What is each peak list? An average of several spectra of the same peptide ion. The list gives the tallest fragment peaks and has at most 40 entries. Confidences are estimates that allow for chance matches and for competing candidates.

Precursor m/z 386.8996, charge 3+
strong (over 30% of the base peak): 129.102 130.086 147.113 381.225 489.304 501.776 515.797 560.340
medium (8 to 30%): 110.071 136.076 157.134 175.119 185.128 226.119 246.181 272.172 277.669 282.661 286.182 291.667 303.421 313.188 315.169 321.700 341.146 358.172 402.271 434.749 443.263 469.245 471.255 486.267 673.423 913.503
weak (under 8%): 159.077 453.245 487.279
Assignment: KGGDKLASGVVK - 0.99
PTMs: none
Calculated mass: 1157.6768 Da
Share of listed intensity explained: 62%
Backbone bonds with an ion: 8 of 11
Peaks accounted for: y1 = 147.113, y2 = 246.181, y4 = 402.271, y5 = 489.304, y6 = 560.340, y7 = 673.423, y11^2 = 515.797, b4 = 358.172, b5 = 486.267, b10 = 913.503, y1-H2O = 129.102, y1-NH3 = 130.086, b3-NH3 = 226.119, b4-NH3 = 341.146, b5-NH3 = 469.245, b6-NH3^2 = 291.667, precursor-NH3^3 = 381.225, internal LA-CO = 157.134, internal AS = 159.077, internal LA = 185.128, internal ASGV = 315.169, b5 13C = 487.279

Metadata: The sample was taken from Escherichia coli. The data were collected using HCD fragmentation.